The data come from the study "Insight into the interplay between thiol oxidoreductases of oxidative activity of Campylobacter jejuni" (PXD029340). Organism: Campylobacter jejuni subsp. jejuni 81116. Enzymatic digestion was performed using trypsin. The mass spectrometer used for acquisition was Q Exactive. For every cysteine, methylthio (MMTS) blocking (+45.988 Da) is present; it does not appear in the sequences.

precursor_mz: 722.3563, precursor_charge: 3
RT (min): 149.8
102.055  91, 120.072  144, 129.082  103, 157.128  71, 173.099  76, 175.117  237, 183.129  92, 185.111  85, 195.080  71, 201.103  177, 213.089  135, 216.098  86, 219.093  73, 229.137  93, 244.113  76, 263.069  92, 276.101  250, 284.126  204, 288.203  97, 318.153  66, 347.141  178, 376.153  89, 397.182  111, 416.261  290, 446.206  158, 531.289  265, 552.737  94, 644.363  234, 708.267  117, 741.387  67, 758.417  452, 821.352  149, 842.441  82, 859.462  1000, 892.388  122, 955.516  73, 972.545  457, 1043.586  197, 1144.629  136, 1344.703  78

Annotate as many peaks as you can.
102.055 is imm E | 175.117 is y1 | 216.098 is TN internal | 263.069 is M[Oxidation]D internal | 276.101 is b3 | 288.203 is y2 | 347.141 is b4 | 376.153 is M[Oxidation]DI internal | 416.261 is y3 | 446.206 is b5 | 531.289 is y4 | 708.267 is b7 | 741.387 is y6-NH3 | 758.417 is y6 | 821.352 is b8 | 842.441 is y7-NH3 | 859.462 is y7 | 892.388 is b9 | 955.516 is y8-NH3 | 972.545 is y8 | 1043.586 is y9 | 1144.629 is y10 | 1344.703 is y12

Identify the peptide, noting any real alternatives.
{"GAM[Oxidation]AVM[Oxidation]DIAETAITNLDQIR": "99%"}

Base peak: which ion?
The identity of the m/z 859.462 peak is y7: the last 7 residues (TNLDQIR), charge 1+.